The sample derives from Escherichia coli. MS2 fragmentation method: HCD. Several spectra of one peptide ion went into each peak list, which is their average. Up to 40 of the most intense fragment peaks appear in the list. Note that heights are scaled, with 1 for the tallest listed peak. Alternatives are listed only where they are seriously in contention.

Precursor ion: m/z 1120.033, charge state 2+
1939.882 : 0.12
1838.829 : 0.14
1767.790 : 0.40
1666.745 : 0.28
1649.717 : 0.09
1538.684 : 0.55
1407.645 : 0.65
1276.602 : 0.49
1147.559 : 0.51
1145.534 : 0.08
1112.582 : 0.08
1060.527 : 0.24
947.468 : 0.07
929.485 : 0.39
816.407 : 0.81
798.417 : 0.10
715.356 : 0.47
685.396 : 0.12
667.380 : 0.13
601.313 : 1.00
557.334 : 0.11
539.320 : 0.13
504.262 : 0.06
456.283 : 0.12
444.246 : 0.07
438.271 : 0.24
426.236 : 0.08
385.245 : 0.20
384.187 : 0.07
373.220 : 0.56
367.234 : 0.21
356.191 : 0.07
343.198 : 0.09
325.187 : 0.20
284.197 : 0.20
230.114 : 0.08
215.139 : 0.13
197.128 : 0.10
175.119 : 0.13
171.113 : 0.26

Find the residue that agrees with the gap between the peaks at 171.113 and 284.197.
Gap of 113.084 observed, consistent with residue mass 113.084 for leucine or isoleucine (L/I).

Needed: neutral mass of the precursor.
The expression (m/z − 1.00728) × 2 evaluates to 2238.051 Da.

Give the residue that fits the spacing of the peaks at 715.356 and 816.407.
The match is threonine (T): gap 101.051, residue mass 101.048.

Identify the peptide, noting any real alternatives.
AVITATQM[+15.9949]MESMITNPMPTR
Estimated confidence: 0.95

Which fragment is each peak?
y1 175.12; y3 373.22; y4 504.26; y5 601.31; y6 715.36; y7 816.41; y8 929.49; y9 1060.53; y10 1147.56; y11 1276.60; y12 1407.65; b2 171.11; b3 284.20; b4 385.25; b5 456.28; b6 557.33; y3-NH3 356.19; b4-H2O 367.23; b5-H2O 438.27; b6-H2O 539.32; b7-H2O 667.38; int IT-H2O 197.13; int IT 215.14; int TQ 230.11; int ITNP 426.24

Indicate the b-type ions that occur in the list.
b2, b3, b4, b5 and b6.